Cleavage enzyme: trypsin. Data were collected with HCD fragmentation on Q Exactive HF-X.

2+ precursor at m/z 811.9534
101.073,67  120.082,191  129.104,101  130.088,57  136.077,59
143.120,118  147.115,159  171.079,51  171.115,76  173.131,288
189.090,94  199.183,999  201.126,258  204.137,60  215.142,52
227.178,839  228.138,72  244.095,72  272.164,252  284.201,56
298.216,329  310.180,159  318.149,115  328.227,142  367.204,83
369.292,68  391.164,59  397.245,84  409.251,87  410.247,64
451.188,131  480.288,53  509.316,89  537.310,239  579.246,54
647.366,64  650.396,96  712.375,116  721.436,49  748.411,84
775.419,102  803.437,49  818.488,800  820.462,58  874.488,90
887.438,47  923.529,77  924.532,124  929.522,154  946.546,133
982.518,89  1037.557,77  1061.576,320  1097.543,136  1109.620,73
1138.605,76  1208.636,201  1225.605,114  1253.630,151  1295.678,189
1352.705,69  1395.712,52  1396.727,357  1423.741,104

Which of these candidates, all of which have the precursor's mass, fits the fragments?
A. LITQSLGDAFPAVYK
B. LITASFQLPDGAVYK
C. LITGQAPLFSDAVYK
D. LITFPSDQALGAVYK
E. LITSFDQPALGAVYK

E fits best. b and y ion matches: 8 for A, 10 for B, 8 for C, 11 for D and 15 for E.

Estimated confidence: 99%
Peak assignments: imm. Q (101.073); imm. F (120.082); y1-H2O (129.104); y1-NH3 (130.088); imm. Y (136.077); internal LG-CO (143.120); y1 (147.115); internal TS-H2O (171.079); internal LG (171.115); internal TS (189.090); a2 (199.183); internal IT (215.142); b2 (227.178); internal GAV (228.138); internal DQ (244.095); y2 (310.180); b3 (328.227); internal FDQ (391.164); y3 (409.251); internal QPAL (410.247); internal TSFD (451.188); y4 (480.288); internal PALGAV (509.316); y5 (537.310); y6 (650.396); y7 (721.436); parent-NH3²⁺ (803.437); y8 (818.488); y9-NH3 (929.522); y9 (946.546); y10 (1061.576); y11 (1208.636); y12 (1295.678); y13 (1396.727)
Another precursor seems to contribute: LLAVQDYATGMQALK, charge 2, m/z 811.44; its peaks: b3 (298.216); y6 (647.366); y7 (748.411); y9 (982.518); y10 (1097.543); y11 (1225.605); y13 (1395.712)